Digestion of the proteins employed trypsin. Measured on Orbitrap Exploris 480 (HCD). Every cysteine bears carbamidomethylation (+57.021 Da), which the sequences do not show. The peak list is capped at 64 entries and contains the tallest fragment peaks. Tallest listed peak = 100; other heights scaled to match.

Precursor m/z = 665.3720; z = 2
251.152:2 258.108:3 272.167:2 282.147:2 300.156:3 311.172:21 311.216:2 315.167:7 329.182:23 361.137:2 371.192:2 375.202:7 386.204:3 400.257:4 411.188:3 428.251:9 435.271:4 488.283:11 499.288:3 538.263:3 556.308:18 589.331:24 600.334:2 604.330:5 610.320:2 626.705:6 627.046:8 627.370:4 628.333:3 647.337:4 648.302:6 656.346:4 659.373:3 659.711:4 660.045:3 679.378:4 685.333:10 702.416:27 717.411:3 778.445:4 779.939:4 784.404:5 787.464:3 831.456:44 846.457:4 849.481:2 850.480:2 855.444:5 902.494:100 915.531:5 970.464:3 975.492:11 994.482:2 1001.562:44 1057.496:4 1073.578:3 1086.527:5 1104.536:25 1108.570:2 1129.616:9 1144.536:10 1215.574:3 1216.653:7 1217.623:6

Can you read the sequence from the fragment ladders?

Precursor record: m/z 665.3720 | charge 2+ | neutral mass 1328.729 Da.

y ladder as read from the C-terminus, with water plus a proton (19.018) as the base:
y ion 375.202: +356.184 = a gap of unknown composition
y ion 488.283: +113.081 = L/I
y ion 589.331: +101.048 = T
y ion 702.416: +113.085 = L/I
y ion 831.456: +129.040 = E
y ion 902.494: +71.038 = A
y ion 1001.562: +99.068 = V
y ion 1129.616: +128.054 = Q
y ion 1216.653: +87.037 = S
What remains between the final y ion and the whole peptide (MH+)? 113.08 = L/I

b fragments, read from the N-terminus, starting with one proton (1.007):
b ion 329.182: +328.175 = a gap of unknown composition
b ion 428.251: +99.069 = V
b ion 499.288: +71.037 = A
b ion 628.333: +129.045 = E

The steps fix LSQVAELTL<gap 356.184>, where a mass stands for residues that they leave open. Leu and Ile weigh the same, so both are written L.

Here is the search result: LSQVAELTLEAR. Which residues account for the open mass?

- EAR: calculated 356.181, observed 356.184
The peptide's calculated mass is 1328.730 Da.

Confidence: very high
Peak annotations:
y8	902.494
y7	831.456
y9	1001.562
y6	702.416
y5	589.331
b3	329.182
b3-H2O	311.172
y10-H2O++	556.308
y4	488.283
b4	428.251
y10	1129.616
y3	375.202
int(SQV)	315.167
y11	1216.653
a4	400.257
b6	628.333
b5	499.288
int(SQVA)	386.204
int(VAE)	300.156
int(VAE-H2O)	282.147
a6	600.334
b6-H2O	610.320
Probably mixed in: LIEEELSELQK (2+, m/z 665.86): y5 604.330, y6 717.411, y7 846.457, y9 1104.536, y10 1217.623